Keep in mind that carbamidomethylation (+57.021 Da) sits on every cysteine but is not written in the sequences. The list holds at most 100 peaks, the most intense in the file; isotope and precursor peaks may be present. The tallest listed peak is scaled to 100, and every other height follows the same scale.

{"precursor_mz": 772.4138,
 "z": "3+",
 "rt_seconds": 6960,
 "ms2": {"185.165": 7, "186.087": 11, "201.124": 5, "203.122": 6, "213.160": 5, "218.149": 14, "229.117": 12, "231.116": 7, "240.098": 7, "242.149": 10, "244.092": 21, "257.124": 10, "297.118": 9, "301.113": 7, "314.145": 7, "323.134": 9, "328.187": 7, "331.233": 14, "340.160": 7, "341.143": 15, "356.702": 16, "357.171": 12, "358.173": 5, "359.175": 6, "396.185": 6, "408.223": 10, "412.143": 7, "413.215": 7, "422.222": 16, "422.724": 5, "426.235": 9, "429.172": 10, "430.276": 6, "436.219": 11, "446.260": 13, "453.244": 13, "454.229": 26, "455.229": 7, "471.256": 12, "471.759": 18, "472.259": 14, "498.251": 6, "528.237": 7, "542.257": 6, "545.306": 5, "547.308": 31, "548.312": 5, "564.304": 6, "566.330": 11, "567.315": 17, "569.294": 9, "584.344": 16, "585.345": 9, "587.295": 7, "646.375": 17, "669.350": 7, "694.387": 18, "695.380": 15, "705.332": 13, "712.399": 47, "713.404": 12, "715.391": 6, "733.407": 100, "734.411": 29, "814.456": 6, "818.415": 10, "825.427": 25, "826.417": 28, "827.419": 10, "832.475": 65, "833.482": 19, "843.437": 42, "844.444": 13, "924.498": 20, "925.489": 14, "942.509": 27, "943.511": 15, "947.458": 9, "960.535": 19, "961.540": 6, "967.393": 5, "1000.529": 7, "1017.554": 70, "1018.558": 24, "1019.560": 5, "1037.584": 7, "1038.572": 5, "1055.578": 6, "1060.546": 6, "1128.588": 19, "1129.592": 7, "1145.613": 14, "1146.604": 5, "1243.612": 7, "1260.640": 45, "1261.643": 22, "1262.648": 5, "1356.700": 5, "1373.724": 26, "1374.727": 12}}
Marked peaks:
218.149 → y2 +AK
331.233 → y3 +L
446.260 → y4 +D
547.308 → y5 +T
646.375 → y6 +V
733.407 → y7 +S
832.475 → y8 +V
960.535 → y9 +Q
1017.554 → y10 +G
1145.613 → y11 +Q
1260.640 → y12 +D
1373.724 → y13 +I
257.124 → b2 +QQ
471.256 → b4 +TI
584.344 → b5 +L
712.399 → b6 +Q
843.437 → b7 +M
942.509 → b8 +V
201.124 → y2-NH3
715.391 → y7-H2O
1000.529 → y10-NH3
1128.588 → y11-NH3
564.304 → y11-H2O 2+
1243.612 → y12-NH3
1356.700 → y13-NH3
240.098 → b2-NH3
340.160 → b3-H2O
341.143 → b3-NH3
453.244 → b4-H2O
454.229 → b4-NH3
566.330 → b5-H2O
567.315 → b5-NH3
694.387 → b6-H2O
825.427 → b7-H2O
826.417 → b7-NH3
924.498 → b8-H2O
1037.584 → b9-H2O
1038.572 → b9-NH3
185.165 → VI-CO internal
186.087 → QG internal
203.122 → MV-CO internal
213.160 → VI internal
229.117 → ID internal
231.116 → MV internal
242.149 → LQ internal
244.092 → DQ internal
301.113 → DQG internal
314.145 → QGQ internal
328.187 → VID internal
359.175 → QMV internal
413.215 → QGQV internal
429.172 → DQGQ internal
472.259 → LQMV internal
455.229 → b4-NH3 iso1
548.312 → y5 iso1
585.345 → b5 iso1
713.404 → b6 iso1
734.411 → y7 iso1
827.419 → b7-NH3 iso1
833.482 → y8 iso1
844.444 → b7 iso1
943.511 → b8 iso1
961.540 → y9 iso1
1018.558 → y10 iso1
1019.560 → y10 iso2
1129.592 → y11-NH3 iso1
1261.643 → y12 iso1
1262.648 → y12 iso2
1374.727 → y13 iso1
Sequence: QQTILQMVIDQGQVSVTDLAK
Posterior probability: 99%
Formula: C99H171N27O34S | Monoisotopic mass: 2314.2202 Da | Bond coverage: 17 of 20 | Protein match: Uncharacterized HTH-type transcriptional regulator YciT (yciT, P76034) | Organism: Escherichia coli | Precursor neutral mass: 2314.220 Da

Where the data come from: Taxon: Escherichia coli. Sample conditions: strain: K-12; material: cell pellet; medium: M9 minimal medium with glucose. Protease: trypsin. The mass spectrometer used was Q Exactive Plus, with HCD as the fragmentation method.